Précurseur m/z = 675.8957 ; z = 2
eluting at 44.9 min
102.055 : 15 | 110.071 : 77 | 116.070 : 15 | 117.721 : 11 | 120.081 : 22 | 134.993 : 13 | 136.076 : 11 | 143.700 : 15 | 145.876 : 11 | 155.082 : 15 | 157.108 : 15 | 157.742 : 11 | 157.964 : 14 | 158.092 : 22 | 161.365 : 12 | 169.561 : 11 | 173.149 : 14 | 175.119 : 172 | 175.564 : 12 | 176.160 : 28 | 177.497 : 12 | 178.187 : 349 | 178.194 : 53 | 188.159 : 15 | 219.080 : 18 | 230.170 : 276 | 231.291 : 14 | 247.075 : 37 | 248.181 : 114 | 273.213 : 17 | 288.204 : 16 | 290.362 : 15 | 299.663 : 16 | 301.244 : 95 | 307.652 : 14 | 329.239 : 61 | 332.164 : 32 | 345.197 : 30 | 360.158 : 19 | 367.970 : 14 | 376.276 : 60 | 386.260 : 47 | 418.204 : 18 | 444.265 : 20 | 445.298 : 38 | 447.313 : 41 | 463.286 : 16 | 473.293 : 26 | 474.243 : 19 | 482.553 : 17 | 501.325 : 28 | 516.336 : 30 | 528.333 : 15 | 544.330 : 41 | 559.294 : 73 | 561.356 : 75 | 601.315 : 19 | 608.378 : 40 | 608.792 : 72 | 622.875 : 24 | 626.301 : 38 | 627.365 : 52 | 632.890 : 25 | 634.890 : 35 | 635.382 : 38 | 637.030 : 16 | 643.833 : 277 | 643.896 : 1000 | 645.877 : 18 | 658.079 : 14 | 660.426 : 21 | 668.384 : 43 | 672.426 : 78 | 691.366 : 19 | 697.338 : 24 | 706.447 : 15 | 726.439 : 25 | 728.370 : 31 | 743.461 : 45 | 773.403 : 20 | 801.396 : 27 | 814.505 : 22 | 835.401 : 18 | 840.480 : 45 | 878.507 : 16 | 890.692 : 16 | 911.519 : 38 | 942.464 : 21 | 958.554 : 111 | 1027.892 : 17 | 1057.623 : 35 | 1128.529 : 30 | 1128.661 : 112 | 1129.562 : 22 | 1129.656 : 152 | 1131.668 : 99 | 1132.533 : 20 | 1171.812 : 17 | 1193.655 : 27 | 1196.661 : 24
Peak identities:
ion	m/z
y1 +K(+229.16)	376.28
y2 +A	447.31
y3 +N	561.36
y4 +V	660.43
b1 +(+229.16)-V	329.24
b2 +G	386.26
b3 +S	473.29
b4 +A	544.33
b5 +M(+15.99)	691.37
y5-CH4SO	743.46
y6-CH4SO	814.51
y8-CH4SO	958.55
b5-CH4SO	627.37
b6-CH4SO	726.44
b7-CH4SO	840.48
b8-CH4SO	911.52
a1	301.24
a3	445.30
a4	516.34
prec-CH4SO 2+	643.90
intact tag	230.17
Proposed sequence: (+229.16)-VGSAM(+15.99)VNAK(+229.16), probable, 90%
Modified residues: a TMT 6/10/11-plex tag on the N-terminus, oxidation on M5 and a TMT 6/10/11-plex tag on K9; Monoisotopic mass: 1349.7743 Da; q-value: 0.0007; Protein match: Coagulation factor XIII A chain (F13A1, P00488); Location: 262-270; Measured neutral mass: 1349.777 Da; Stretches of unproven order: none

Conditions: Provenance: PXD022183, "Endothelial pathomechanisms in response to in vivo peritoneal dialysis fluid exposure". Organism: Homo sapiens. Peptides were produced with trypsin as the protease. The measurements used Q Exactive as the mass spectrometer and HCD for fragmentation.